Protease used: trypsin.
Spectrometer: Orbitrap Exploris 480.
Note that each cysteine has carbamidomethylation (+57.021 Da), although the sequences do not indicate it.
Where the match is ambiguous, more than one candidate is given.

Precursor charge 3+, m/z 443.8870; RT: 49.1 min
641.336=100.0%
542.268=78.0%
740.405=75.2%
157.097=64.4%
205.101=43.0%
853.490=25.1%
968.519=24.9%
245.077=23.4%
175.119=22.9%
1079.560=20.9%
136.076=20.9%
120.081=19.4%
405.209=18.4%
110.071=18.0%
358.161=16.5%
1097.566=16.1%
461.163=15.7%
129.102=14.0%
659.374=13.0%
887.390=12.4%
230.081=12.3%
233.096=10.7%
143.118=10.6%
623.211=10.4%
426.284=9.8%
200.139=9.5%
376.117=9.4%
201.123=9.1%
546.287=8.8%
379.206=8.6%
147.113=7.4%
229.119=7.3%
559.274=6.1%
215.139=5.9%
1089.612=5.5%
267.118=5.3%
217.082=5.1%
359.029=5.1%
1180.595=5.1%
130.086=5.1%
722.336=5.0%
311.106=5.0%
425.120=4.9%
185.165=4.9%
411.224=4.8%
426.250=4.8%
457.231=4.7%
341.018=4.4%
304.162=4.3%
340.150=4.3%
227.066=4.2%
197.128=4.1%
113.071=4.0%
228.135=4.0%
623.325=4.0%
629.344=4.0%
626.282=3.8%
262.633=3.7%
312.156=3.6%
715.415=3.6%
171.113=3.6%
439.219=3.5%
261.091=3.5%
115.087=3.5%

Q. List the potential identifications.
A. TMEDIVVHTER (99%)

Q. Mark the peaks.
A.
- 110.071: immonium H
- 175.119: y1
- 201.123: int. DI-CO
- 205.101: a2
- 217.082: int. ED-CO
- 227.066: int. ED-H2O
- 229.119: int. DI
- 233.096: b2
- 245.077: int. ED
- 261.091: int. ME
- 262.633: y4-H2O 2+
- 304.162: y2
- 340.150: int. EDI-H2O
- 358.161: int. EDI
- 376.117: int. MED
- 405.209: y3
- 457.231: int. EDIV
- 542.268: y4
- 623.325: y5-H2O
- 641.336: y5
- 740.405: y6
- 853.490: y7
- 968.519: y8
- 1097.566: y9